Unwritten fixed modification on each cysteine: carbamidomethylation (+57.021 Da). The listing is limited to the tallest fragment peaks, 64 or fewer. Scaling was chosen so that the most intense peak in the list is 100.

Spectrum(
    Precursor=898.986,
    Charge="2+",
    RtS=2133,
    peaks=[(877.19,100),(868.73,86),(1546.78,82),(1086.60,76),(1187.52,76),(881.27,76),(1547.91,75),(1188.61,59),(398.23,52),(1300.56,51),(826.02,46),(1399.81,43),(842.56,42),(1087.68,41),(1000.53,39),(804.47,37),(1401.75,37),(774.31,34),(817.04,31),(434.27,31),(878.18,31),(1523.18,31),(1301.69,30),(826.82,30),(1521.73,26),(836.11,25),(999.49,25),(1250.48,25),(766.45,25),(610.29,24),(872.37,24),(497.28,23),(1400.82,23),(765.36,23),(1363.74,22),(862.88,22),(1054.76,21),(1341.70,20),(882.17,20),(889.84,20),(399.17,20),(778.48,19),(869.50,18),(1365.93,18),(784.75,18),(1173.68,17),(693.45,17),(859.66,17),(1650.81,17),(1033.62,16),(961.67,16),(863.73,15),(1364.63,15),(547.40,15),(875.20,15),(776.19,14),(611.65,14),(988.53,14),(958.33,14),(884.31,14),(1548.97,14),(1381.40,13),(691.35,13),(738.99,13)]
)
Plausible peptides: no peptide assigned

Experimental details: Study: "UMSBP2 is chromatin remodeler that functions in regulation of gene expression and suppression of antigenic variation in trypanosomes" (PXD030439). Taxon: Trypanosoma brucei. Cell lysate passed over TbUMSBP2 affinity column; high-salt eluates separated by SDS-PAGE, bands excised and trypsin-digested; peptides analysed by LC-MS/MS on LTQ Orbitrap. Sample details: material: cell lysate; treatment: affinity pull-down with TbUMSBP2 bait; extract: high-salt eluate, SDS-PAGE gel band, tryptic digest. Digestion was done with trypsin. The measurements used LTQ Orbitrap as the mass spectrometer and CID for fragmentation. Fragment m/z values are accurate only to about 0.5.